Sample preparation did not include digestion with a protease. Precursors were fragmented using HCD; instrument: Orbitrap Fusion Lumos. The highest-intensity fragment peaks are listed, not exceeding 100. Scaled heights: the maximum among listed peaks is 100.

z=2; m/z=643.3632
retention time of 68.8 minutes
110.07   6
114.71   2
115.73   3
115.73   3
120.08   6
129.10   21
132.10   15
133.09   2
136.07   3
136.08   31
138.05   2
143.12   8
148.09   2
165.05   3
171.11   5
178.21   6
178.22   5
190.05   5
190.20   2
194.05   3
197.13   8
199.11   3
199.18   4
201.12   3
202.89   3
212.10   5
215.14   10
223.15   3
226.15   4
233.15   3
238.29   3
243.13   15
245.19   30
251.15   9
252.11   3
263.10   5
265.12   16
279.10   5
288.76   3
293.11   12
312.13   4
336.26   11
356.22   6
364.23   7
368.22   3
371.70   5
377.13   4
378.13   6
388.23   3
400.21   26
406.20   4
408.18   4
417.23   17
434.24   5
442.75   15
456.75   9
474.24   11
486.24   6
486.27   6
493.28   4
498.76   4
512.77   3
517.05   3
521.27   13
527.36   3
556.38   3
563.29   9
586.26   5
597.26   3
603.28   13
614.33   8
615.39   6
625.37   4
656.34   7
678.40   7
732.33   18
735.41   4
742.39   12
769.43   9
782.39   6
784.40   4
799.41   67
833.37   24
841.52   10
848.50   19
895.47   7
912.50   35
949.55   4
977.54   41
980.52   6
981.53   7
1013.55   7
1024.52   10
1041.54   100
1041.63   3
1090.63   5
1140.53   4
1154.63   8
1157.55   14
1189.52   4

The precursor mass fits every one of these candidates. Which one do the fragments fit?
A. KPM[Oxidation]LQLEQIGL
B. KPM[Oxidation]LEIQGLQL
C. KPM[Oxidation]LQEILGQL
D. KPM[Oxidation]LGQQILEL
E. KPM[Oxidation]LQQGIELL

Choice E (KPM[Oxidation]LQQGIELL). Tally of matched b and y ions: 5 for A, 4 for B, 5 for C, 8 for D and 14 for E.

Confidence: confident, 99%
Assignments: 1041.54 (b9), 799.41 (b7), 977.54 (b9-CH4SO), 912.50 (b8), 245.19 (y2), 400.21 (b7^2), 848.50 (b8-CH4SO), 132.10 (y1), 521.27 (b9^2), 742.39 (b6), 1024.52 (b9-NH3), 456.75 (b8^2), 614.33 (b5), 1154.63 (b10), 1013.55 (a9), 895.47 (b8-NH3), 678.40 (b6-CH4SO), 486.27 (b4), 486.24 (internal PM[Oxidation]LQ), 782.39 (b7-NH3), 356.22 (y3-H2O), 371.70 (b6^2), 1090.63 (b10-CH4SO), 226.15 (b2), 735.41 (b7-CH4SO), 512.77 (b9-NH3^2)